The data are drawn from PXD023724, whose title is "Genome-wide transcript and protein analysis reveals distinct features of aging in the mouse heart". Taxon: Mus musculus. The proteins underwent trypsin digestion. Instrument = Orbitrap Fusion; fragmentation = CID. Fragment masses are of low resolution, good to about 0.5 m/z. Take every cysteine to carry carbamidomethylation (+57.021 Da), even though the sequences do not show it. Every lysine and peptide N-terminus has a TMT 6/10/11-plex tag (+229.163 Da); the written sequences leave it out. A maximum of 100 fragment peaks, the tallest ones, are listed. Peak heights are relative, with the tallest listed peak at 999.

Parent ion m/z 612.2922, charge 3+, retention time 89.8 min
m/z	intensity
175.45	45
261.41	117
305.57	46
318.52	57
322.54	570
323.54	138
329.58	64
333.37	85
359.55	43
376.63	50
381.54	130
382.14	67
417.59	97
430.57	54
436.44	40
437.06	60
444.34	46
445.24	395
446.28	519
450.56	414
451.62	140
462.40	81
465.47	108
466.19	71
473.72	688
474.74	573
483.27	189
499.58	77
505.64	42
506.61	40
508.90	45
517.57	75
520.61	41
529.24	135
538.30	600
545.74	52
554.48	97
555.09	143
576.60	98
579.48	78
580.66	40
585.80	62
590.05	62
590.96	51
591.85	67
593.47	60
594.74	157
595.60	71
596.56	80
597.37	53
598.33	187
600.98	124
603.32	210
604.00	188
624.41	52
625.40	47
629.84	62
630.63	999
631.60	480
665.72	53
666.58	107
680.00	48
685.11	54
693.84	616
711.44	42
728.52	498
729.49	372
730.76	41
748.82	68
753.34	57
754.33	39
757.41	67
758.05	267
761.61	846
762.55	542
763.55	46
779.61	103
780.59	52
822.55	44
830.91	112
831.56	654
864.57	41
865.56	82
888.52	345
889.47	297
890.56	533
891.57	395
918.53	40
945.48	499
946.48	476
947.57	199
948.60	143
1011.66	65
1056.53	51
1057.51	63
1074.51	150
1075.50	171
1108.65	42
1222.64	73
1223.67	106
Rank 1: VTSLMEGCDYQFR (99%)
Modifications: only the fixed ones
Calculated mass: 1833.8592 Da
Precursor error: -2.4 ppm
Matched intensity: 38%
Bond coverage: 12 of 12
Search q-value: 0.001
Source protein: Titin (Ttn, A2ASS6)
Protein positions: 31091-31103
Taxon: Mus musculus
Measured neutral mass: 1833.855 Da
Order not shown by the fragments: none
Peak assignments:
175.45: y1
322.54: y2
329.58: b1
381.54: b5^2
430.57: b2
450.56: y3
451.62: y3 13C
465.47: b7-H2O^2
517.57: b3
554.48: b8^2
630.63: b4
631.60: b4 13C
711.44: y5-NH3
728.52: y5
761.61: b5
762.55: b5 13C
830.91: b12^2
888.52: y6
890.56: b6
945.48: y7
1074.51: y8
1222.64: b9